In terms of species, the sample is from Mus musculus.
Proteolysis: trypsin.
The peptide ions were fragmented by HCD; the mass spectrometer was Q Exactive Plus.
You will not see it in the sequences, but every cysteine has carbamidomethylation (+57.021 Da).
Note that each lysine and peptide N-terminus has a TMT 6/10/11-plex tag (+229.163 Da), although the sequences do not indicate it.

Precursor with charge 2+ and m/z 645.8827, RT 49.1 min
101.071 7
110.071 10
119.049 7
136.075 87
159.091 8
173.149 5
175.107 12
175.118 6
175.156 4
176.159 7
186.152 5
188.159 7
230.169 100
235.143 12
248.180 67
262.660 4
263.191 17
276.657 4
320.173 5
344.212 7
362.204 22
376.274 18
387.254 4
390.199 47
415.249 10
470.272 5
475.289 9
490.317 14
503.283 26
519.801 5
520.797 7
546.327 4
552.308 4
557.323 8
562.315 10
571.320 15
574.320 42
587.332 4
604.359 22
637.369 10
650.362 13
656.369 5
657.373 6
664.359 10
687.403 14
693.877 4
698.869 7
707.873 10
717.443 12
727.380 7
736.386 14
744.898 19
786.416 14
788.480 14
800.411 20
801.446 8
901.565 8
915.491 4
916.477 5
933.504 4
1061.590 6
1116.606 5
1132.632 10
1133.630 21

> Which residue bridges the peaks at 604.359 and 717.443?
Here the gap is 113.084, a match for leucine or isoleucine (L/I) with its residue mass of 113.084.

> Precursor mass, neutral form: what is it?
The expression (m/z − 1.00728) × 2 evaluates to 1289.751 Da.

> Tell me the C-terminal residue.
Lysine (K)

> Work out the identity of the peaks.
tag ion 230.169, a1 362.204, y1 376.274, b1 390.199, a2 475.289, y2 490.317, b2 503.283, a3 546.327, b3 574.320, y3-NH3 587.332, y3 604.359, parent-NH3^2 637.369, b4 687.403, y4 717.443, y5 788.480, b5 801.446, y6 901.565, b6 915.491

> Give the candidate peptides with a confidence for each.
CLAINNK
How sure: 99%

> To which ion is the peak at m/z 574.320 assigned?
m/z 574.320: b3, the first 3 residues (CLA), charge 1+.

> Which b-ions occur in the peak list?
b1, b2, b3, b4, b5 and b6.

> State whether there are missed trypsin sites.
No, none.